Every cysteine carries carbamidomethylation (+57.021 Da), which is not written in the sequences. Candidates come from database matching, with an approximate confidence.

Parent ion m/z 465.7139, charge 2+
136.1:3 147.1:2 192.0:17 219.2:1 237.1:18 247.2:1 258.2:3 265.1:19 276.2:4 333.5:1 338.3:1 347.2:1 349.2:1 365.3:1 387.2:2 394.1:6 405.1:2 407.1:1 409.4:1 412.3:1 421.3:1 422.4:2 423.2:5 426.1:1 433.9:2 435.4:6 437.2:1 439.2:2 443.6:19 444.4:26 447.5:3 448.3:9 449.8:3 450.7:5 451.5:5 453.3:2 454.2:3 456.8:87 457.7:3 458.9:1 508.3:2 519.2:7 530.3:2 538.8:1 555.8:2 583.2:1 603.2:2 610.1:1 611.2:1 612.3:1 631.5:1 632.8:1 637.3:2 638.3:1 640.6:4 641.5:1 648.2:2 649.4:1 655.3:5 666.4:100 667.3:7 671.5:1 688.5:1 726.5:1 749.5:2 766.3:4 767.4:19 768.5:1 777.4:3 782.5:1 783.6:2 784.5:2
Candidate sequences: {"YTFNEEK": "99%"}
Mods: none
Calculated monoisotopic mass: 929.4131 Da
Cleavages seen: 5 of 6
Neutral mass: 929.413 Da
Order taken from the database: N4-E5
Ion assignments: 276.2 -> y(2), 519.2 -> y(4), 666.4 -> y(5), 767.4 -> y(6), 265.1 -> b(2), 655.3 -> b(5), 784.5 -> b(6), 258.2 -> y(2)-H2O, 394.1 -> b(3)-H2O, 508.3 -> b(4)-H2O, 637.3 -> b(5)-H2O, 766.3 -> b(6)-H2O, 237.1 -> a(2), 456.8 -> precursor-H2O 2+, 667.3 -> y(5) isotope, 768.5 -> y(6) isotope

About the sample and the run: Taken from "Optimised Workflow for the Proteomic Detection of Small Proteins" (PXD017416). The sample comes from Bacillus subtilis subsp. subtilis str. 168. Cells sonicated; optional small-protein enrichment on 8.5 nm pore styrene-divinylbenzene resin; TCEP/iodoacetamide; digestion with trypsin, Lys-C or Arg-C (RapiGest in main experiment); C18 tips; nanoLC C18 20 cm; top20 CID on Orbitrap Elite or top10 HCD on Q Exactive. Digestion: trypsin. Frag. method: CID. Fragment tolerance: 0.5 m/z.